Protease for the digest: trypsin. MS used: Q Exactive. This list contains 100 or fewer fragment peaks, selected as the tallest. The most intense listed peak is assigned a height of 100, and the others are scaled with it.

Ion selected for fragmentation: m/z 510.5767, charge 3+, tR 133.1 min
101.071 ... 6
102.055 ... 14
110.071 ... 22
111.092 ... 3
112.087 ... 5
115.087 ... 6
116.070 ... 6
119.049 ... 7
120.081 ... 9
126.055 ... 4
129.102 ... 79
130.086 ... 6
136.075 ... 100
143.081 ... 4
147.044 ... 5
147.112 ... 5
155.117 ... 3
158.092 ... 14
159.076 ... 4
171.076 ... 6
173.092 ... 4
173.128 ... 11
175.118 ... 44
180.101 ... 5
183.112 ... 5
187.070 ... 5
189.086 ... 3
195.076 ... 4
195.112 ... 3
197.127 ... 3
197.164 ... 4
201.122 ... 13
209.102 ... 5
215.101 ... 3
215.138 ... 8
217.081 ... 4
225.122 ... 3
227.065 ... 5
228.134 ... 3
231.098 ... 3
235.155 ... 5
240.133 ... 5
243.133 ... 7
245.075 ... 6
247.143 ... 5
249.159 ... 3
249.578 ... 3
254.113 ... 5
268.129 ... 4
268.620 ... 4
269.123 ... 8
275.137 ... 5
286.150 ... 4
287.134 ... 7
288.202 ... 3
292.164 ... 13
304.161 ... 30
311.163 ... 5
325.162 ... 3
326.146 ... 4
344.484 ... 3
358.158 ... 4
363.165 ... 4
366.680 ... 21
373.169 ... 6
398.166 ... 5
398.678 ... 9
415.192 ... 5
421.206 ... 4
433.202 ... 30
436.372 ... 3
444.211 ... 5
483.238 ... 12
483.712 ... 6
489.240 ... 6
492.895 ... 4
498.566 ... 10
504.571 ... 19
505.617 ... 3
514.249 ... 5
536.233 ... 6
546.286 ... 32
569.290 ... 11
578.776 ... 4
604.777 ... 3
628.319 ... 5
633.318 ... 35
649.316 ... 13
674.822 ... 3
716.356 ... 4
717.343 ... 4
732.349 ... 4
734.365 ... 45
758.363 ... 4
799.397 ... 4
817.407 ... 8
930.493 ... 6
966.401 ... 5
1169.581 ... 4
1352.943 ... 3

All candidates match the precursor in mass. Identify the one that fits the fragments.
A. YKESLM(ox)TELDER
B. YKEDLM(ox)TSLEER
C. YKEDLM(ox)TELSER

B, peptide YKEDLM(ox)TSLEER. Matched b and y ions stand at 5 for A, 13 for B and 11 for C.

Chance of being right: 99%
Assignments: 102.055 -> imm E | 112.087 -> imm R-NH3 | 136.075 -> imm Y | 158.092 -> y1-NH3 | 171.076 -> internal TS-H2O | 173.128 -> internal SL-CO | 175.118 -> y1 | 183.112 -> internal SL-H2O | 189.086 -> internal TS | 201.122 -> internal SL | 215.138 -> internal LE-CO | 217.081 -> internal ED-CO | 225.122 -> internal LE-H2O | 227.065 -> internal ED-H2O | 243.133 -> internal LE | 245.075 -> internal ED | 268.620 -> b4^2 | 275.137 -> b2-NH3 | 286.150 -> y2-H2O | 287.134 -> y2-NH3 | 292.164 -> b2 | 304.161 -> y2 | 325.162 -> b5^2 | 358.158 -> internal EDL | 373.169 -> internal KED | 398.678 -> b6^2 | 415.192 -> y3-H2O | 421.206 -> b3 | 433.202 -> y3 | 483.712 -> b8-H2O^2 | 489.240 -> p-CH4SO^3 | 504.571 -> p-H2O^3 | 536.233 -> b4 | 546.286 -> y4 | 604.777 -> b10-H2O^2 | 633.318 -> y5 | 649.316 -> b5 | 674.822 -> y11-H2O^2 | 716.356 -> y6-H2O | 717.343 -> y6-NH3 | 732.349 -> b6-CH4SO | 734.365 -> y6 | 817.407 -> y7-CH4SO